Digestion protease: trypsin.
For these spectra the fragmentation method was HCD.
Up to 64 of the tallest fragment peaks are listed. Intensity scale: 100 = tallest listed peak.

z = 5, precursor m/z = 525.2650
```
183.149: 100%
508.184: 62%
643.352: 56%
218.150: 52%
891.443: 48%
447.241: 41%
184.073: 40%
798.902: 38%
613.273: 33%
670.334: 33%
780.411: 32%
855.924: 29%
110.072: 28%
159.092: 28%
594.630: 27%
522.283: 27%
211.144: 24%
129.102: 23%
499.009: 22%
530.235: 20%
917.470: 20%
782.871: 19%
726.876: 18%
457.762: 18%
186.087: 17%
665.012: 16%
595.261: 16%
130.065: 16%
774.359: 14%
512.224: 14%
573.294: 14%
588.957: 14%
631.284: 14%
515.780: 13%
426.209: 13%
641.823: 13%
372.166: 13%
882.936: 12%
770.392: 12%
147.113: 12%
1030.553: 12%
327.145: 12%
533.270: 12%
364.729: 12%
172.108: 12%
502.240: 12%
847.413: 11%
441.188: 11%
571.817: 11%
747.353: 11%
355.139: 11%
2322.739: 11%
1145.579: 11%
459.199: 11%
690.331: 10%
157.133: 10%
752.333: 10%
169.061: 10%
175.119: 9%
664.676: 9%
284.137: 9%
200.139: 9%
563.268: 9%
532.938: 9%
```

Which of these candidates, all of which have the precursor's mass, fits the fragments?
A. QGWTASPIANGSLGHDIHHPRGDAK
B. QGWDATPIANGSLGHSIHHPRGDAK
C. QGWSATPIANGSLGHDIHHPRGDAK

Choose C, QGWSATPIANGSLGHDIHHPRGDAK.

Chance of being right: 99%
Fragment assignments:
147.113,y1
218.150,y2
643.352,y6
780.411,y7
917.470,y8
1030.553,y9
515.780,y9 2+
1145.579,y10
573.294,y10 2+
641.823,y11 2+
670.334,y12 2+
726.876,y13 2+
770.392,y14 2+
798.902,y15 2+
532.938,y15 3+
855.924,y16 2+
891.443,y17 2+
594.630,y17 3+
664.676,y19 3+
186.087,b2
372.166,b3
459.199,b4
530.235,b5
631.284,b6
129.102,y1-H2O
200.139,y2-H2O
847.413,y16-NH3 2+
882.936,y17-NH3 2+
169.061,b2-NH3
355.139,b3-NH3
441.188,b4-H2O
512.224,b5-H2O
613.273,b6-H2O
502.240,a5
183.149,int(PI-CO)
211.144,int(PI)
426.209,int(PRGD)
110.072,H immonium
159.092,W immonium
533.270,y15 3+ isotope
665.012,y19 3+ isotope